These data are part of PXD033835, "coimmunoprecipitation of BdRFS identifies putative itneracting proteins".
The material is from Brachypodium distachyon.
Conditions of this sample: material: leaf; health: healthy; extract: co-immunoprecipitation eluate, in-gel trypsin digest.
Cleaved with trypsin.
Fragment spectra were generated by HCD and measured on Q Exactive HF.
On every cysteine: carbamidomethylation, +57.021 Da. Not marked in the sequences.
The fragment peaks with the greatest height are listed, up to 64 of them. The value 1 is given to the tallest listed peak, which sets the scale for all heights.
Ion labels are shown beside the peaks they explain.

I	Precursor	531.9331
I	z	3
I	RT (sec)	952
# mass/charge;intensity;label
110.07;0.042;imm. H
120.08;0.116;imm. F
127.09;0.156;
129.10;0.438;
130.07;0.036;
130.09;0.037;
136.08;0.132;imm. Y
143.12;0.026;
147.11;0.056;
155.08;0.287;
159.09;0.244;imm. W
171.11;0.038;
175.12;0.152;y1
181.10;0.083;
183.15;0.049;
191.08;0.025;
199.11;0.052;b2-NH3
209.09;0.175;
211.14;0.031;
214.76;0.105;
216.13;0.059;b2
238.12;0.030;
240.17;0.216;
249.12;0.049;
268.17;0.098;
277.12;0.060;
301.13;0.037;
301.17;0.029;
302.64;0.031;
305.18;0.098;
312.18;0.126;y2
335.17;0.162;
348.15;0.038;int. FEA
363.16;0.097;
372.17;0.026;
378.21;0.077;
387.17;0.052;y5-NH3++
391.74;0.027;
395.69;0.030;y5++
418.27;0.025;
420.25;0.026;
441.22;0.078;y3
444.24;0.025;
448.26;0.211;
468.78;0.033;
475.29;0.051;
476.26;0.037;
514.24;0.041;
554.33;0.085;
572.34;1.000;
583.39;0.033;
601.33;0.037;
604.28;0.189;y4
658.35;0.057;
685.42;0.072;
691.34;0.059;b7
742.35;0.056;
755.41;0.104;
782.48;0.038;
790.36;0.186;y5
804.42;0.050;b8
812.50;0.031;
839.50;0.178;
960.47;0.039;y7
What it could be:
  SKFEAAGIWYEHR 98%
Mods: none
Elemental formula: C74H104N20O20
Precursor error: +2.4 ppm
Backbone bonds with an ion: 8 of 12
Protein match: Isocitrate dehydrogenase [NADP] (LOC100837485, A0A2K2DDZ4)
Residues: 237-249
Taxon: Brachypodium distachyon
Residues whose order the peaks leave open: S1-K2, F3-A6